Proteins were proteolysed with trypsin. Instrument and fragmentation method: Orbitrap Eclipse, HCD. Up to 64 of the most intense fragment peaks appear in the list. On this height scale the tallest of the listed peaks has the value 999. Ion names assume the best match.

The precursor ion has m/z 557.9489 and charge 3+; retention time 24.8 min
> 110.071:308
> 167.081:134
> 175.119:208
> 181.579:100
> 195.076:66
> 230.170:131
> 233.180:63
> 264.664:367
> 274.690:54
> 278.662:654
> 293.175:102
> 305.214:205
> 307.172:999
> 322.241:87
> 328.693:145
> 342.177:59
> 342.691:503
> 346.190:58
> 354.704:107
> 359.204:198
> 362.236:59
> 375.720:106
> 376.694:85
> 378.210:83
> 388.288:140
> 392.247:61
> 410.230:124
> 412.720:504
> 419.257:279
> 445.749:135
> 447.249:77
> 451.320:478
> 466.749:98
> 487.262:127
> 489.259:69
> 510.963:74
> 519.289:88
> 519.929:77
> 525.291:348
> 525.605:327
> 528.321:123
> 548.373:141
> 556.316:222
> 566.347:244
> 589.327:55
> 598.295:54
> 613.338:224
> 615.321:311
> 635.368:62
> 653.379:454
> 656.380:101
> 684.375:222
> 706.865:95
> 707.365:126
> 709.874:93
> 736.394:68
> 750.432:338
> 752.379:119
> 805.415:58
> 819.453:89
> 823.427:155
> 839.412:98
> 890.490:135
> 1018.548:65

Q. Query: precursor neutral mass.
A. That works out to 1670.825 Da: (m/z − 1.00728) × 3.

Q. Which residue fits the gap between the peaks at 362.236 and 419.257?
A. That is a gap of 57.021, so it matches glycine (G) (residue mass 57.021).

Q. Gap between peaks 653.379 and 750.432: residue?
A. That is a gap of 97.053, so it matches proline (P) (residue mass 97.053).

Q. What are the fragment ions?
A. {"307.172": "b4(2+)", "278.662": "b3(2+)", "412.720": "b7-98(2+)", "342.691": "b5(2+)", "451.320": "y1", "653.379": "y3", "525.291": "precursor-98(3+)", "750.432": "y4", "110.071": "imm. H", "419.257": "b2", "566.347": "y2", "613.338": "b4", "684.375": "b5", "556.316": "b3", "305.214": "whole tag", "890.490": "y6-98", "445.749": "y6-98(2+)", "410.230": "y5-98(2+)", "528.321": "a3", "375.720": "y4(2+)", "656.380": "a5", "819.453": "y5-98", "378.210": "b6(2+)", "1018.548": "y8-98", "635.368": "y3-18", "362.236": "b1"}

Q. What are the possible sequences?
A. [+304.2071]-GGHGAAS[+79.9663]PSDK[+304.2071]
Chance of being right: 99%
Also possible: none close

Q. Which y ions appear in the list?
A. y1, y2, y3 and y4.

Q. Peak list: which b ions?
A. b1, b2, b3, b4, b5 and b6.

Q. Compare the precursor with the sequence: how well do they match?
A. The mass error is -1.5 ppm, as the calculated m/z is 557.9498.